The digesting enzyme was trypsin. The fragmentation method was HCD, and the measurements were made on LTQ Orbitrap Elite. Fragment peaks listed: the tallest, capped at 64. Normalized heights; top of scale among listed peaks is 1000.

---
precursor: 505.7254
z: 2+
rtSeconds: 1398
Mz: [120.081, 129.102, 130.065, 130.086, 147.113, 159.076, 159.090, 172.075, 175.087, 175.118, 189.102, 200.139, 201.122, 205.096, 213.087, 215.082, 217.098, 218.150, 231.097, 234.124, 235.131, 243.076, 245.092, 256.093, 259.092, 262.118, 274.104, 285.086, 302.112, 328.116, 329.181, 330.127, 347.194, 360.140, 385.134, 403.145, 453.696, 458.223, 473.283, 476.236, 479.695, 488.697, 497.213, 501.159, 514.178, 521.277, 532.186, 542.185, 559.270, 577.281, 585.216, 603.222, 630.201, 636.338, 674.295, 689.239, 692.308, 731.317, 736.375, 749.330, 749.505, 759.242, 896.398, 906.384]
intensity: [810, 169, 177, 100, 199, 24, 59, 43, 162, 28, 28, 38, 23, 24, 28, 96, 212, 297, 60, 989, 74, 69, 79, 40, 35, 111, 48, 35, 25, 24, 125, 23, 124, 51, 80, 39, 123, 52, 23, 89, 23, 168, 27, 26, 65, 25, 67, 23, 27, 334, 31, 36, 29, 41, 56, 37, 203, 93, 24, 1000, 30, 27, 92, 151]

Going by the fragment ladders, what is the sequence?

The precursor at m/z 505.7254 with charge 2+ has a neutral mass of 1009.436 Da.

y series read C-terminus first; origin at water plus a proton (19.018):
y1 147.113: +128.095 = K
y2 218.150: +71.037 = A
y3 347.194: +129.044 = E
y4 476.236: +129.042 = E
y5 577.281: +101.045 = T
y6 692.308: +115.027 = D
y7 749.330: +57.022 = G
y8 896.398: +147.068 = F
Step from the final y ion to the whole peptide (MH+): 114.05 = N

The peptide matched here is NFGDTEEAK; its mass is calculated as 1009.435 Da.

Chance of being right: 99%
Interpreted peaks:
120.08 imm. F
129.10 y1-H2O
130.09 y1-NH3
147.11 y1
200.14 y2-H2O
201.12 y2-NH3
205.10 int. FG
213.09 int. TE-H2O
218.15 y2
231.10 int. TE
234.12 a2
245.09 b2-NH3
256.09 int. GDT-H2O
259.09 int. EE
262.12 b2
274.10 int. GDT
302.11 b3-NH3
329.18 y3-H2O
330.13 int. EEA
347.19 y3
360.14 int. TEE
403.15 int. GDTE
458.22 y4-H2O
476.24 y4
497.21 precursor-NH3²⁺
559.27 y5-H2O
577.28 y5
674.30 y6-H2O
692.31 y6
731.32 y7-H2O
749.33 y7
896.40 y8